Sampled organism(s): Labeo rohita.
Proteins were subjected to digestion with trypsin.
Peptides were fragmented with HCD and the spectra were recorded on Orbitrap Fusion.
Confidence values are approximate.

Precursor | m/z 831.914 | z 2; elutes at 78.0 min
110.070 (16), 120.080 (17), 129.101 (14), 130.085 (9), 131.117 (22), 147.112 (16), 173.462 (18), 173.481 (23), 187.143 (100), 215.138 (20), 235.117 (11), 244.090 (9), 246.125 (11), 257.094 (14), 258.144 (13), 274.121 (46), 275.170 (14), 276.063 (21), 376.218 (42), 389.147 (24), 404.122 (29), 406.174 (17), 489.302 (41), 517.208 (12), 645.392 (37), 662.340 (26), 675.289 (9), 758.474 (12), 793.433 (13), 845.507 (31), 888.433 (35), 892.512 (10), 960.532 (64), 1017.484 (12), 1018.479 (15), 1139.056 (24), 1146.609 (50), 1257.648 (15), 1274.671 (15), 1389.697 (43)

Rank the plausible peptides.
IC[+57.0215]DQWDSLGVLTQK (prob. 99%)

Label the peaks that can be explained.
147.11 (y1+); 275.17 (y2+); 376.22 (y3+); 489.30 (y4+); 645.39 (y6+); 758.47 (y7+); 845.51 (y8+); 960.53 (y9+); 1146.61 (y10+); 1274.67 (y11+); 1389.70 (y12+); 274.12 (b2+); 389.15 (b3+); 517.21 (b4+); 129.10 (y1-H2O+); 130.09 (y1-NH3+); 258.14 (y2-NH3+); 1257.65 (y11-NH3+); 246.13 (a2+); 187.14 (int. LT-CO); 215.14 (int. LT); 244.09 (int. DQ); 276.06 (int. C[+57.0215]D); 404.12 (int. C[+57.0215]DQ)

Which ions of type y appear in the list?
y1, y2, y3, y4, y6, y7, y8, y9, y10, y11 and y12.

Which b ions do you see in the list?
b2, b3 and b4.